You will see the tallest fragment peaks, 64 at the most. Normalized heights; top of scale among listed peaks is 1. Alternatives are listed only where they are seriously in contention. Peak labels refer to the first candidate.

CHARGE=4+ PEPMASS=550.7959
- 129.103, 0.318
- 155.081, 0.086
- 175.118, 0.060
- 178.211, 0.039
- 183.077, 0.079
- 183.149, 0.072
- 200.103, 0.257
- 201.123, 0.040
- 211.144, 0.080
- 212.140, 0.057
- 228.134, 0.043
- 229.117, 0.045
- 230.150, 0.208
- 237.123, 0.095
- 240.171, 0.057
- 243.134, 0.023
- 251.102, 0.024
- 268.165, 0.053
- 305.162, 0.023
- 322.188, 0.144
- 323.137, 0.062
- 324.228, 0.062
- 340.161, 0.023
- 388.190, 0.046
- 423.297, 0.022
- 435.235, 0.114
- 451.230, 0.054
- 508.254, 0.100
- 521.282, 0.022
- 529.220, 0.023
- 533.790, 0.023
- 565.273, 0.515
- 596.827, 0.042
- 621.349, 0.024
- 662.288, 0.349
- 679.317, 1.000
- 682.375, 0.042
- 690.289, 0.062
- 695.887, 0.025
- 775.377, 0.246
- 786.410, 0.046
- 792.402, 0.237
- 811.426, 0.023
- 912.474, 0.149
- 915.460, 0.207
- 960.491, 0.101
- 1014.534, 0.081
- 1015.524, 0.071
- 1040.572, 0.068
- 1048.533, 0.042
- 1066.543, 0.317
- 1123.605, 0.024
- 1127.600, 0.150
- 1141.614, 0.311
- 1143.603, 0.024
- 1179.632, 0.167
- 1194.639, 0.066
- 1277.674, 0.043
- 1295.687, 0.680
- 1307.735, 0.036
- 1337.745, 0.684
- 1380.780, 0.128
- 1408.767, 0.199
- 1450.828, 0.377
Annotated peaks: 155.081 (int PG), 175.118 (y1), 201.123 (int VE-28), 212.140 (b2-18), 228.134 (int LN), 229.117 (int VE), 230.150 (b2), 243.134 (int EI), 268.165 (int PGI), 305.162 (y2-17), 322.188 (y2), 340.161 (y6(2+)), 388.190 (y7-17(2+)), 451.230 (y3), 508.254 (y4), 521.282 (y10-18(2+)), 565.273 (y5), 662.288 (y6-17), 679.317 (y6), 682.375 (int PDKVEI), 695.887 (b13-18(2+)), 775.377 (y7-17), 792.402 (y7), 1040.572 (b9), 1123.605 (b10-18), 1141.614 (b10), 1277.674 (b12-18), 1295.687 (b12), 1380.780 (a13), 1408.767 (b13)
Possible peptides:
#1 TKPDKVEIETPGILNGGEFR | 98%
Mods: none
Elemental formula: C97H158N26O32
Theoretical neutral mass: 2199.1535 Da
Precursor mass error: +0.4 ppm
Matched intensity: 55%
Cleavages seen: 11 of 19
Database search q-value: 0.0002
Residues the ladder does not order: T1-K2, P3-E9, P11-G12

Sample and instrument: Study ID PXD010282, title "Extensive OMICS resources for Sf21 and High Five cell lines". Organisms in this study: Spodoptera frugiperda and Trichoplusia ni. Conditions of this sample: strain: High Five; material: cells; extract: tryptic peptides, high pH reversed-phase prefractionated; method: MaxQuant Andromeda peak list, HCD FTMS. The digest was prepared with trypsin. These are deconvoluted peaks, so an ion of higher charge, the precursor included, can appear at its 1+ m/z.